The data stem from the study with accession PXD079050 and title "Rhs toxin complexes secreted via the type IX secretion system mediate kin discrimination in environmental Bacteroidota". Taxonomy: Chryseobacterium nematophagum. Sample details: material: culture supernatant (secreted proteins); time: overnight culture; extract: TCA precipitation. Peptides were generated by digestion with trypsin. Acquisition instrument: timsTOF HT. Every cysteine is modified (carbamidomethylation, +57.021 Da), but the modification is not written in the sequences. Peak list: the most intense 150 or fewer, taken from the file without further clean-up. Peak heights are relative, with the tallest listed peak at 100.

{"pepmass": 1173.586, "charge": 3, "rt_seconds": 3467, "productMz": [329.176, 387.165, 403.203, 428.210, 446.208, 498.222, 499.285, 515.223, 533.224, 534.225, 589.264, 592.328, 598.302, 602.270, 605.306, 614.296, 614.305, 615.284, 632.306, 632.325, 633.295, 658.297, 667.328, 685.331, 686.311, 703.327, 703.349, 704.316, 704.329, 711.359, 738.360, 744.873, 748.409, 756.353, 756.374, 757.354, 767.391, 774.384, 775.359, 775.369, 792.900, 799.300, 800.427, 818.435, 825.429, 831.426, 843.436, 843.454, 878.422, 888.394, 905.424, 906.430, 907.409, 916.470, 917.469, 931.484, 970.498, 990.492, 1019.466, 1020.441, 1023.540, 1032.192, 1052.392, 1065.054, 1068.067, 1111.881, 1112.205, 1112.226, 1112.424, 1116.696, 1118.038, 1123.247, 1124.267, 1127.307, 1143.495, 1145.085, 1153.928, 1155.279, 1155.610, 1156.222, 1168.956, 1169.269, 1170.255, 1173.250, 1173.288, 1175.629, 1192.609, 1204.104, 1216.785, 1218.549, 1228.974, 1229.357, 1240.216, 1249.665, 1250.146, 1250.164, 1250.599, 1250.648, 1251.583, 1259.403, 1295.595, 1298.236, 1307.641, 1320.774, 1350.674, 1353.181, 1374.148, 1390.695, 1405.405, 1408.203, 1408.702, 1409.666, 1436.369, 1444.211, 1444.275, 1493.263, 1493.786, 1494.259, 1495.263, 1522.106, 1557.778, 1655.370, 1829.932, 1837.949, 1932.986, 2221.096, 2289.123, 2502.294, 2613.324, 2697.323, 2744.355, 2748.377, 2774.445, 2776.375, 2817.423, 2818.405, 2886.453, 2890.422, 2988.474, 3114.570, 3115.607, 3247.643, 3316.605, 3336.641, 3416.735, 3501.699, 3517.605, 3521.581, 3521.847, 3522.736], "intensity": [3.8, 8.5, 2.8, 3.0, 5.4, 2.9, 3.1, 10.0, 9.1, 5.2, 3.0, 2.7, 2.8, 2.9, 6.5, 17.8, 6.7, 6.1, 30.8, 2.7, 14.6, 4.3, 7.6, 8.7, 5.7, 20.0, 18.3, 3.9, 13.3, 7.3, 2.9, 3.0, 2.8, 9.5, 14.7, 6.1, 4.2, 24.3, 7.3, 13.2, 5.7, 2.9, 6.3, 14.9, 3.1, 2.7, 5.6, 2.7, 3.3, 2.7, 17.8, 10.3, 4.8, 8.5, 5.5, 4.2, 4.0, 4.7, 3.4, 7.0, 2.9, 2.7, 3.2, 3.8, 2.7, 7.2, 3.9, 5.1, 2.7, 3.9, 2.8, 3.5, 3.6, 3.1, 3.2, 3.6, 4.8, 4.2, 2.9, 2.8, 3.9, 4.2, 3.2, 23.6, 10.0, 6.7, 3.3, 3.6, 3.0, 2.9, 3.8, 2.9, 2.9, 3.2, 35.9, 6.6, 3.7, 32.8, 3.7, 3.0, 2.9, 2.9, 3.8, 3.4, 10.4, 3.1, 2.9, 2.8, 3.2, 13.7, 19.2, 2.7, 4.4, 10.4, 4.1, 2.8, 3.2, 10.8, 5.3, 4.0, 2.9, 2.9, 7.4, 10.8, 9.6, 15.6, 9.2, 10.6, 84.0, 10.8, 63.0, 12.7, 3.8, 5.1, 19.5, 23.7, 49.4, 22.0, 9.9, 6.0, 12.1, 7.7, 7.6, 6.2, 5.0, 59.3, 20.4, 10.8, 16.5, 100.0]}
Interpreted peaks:
2613.324 → y23
2744.355 → y24
2886.453 → y26
1250.146 → y22^2
1250.648 → y22^2 13C
632.306 → b6
774.384 → b8
1173.250 → precursor^3
1408.702 → y25^2 13C
703.349 → b7
614.296 → b6-H2O
905.424 → b9
756.374 → b8-H2O
1408.203 → y25^2
906.430 → b9 13C
515.223 → b5-H2O
2289.123 → y20
685.331 → b7-H2O
387.165 → b4-H2O
615.284 → b6-NH3
686.311 → b7-NH3
446.208 → internal VSMQ
1145.085 → y20^2
1019.466 → b10
1192.609 → y21-H2O^2
1493.263 → y27^2
888.394 → b9-NH3
Possible identities:
- SVSMQVAAMNPIALDETAVSQETIDKELEIER as its M+1 isotope (prob. 0.60)
Observed mass: 3517.736 Da (M+1 peak)